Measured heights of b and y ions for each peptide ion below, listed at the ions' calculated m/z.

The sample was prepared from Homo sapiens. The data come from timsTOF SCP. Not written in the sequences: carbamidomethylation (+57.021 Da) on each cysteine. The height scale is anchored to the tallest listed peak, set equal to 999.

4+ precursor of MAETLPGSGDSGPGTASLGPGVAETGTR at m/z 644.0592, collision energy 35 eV
• (444.233,553) "y9++"
• (529.285,999) "y11++"
• (687.355,991) "y15++"
• (790.405,859) "y8"
• (844.387,512) "b9"

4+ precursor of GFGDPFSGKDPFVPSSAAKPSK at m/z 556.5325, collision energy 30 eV
• (262.119,423) "b3"
• (331.198,721) "y3"
• (377.146,562) "b4"
• (436.745,999) "y9++"
• (459.293,423) "y4"
• (530.330,451) "y5"
• (626.785,139) "b12++"
• (688.399,548) "y7"
• (758.412,326) "y15++"
• (775.431,472) "y8"
• (872.484,312) "y9"
• (971.552,513) "y10"
• (1118.620,62) "y11"

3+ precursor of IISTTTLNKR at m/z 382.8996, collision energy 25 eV
• (303.214,717) "y2"
• (366.722,928) "y6++"
• (417.246,928) "y7++"
• (417.257,464) "y3"
• (460.762,515) "y8++"
• (530.341,999) "y4"
• (631.389,535) "y5"
• (732.436,424) "y6"
• (920.516,474) "y8"

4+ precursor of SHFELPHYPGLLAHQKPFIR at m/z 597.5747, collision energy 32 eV
• (225.098,587) "b2"
• (330.713,716) "y5++"
• (394.742,358) "y6++"
• (424.706,925) "b7++"
• (463.272,506) "y7++"
• (506.238,655) "b8++"
• (532.324,520) "y4"
• (555.333,675) "y9++"
• (614.293,999) "b5"
• (639.817,884) "b11++"
• (640.385,668) "y11++"
• (660.419,607) "y5"
• (688.912,783) "y12++"
• (711.346,959) "b6"
• (770.443,459) "y13++"
• (788.478,317) "y6"
• (838.973,891) "y14++"
• (848.405,587) "b7"
• (887.499,803) "y15++"
• (925.537,655) "y7"
• (996.574,574) "y8"
• (1011.468,560) "b8"
• (1109.658,61) "y9"

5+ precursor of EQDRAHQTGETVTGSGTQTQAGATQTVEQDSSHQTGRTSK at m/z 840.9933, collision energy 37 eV
• (627.279,503) "b11++"
• (649.363,603) "y6"
• (666.319,908) "y12++"
• (727.337,999) "b13++"
• (730.840,710) "y13++"
• (777.421,784) "y7"
• (780.374,751) "y14++"
• (799.364,941) "b15++"
• (827.874,941) "b16++"
• (830.898,991) "y15++"
• (878.398,702) "b17++"
• (894.927,652) "y16++"
• (942.428,619) "b18++"
• (945.451,83) "y17++"
• (966.439,446) "b8"
• (980.970,826) "y18++"
• (1009.480,908) "y19++"
• (1044.999,875) "y20++"
• (1121.010,859) "b22++"
• (1156.529,355) "b23++"
• (1159.552,842) "y22++"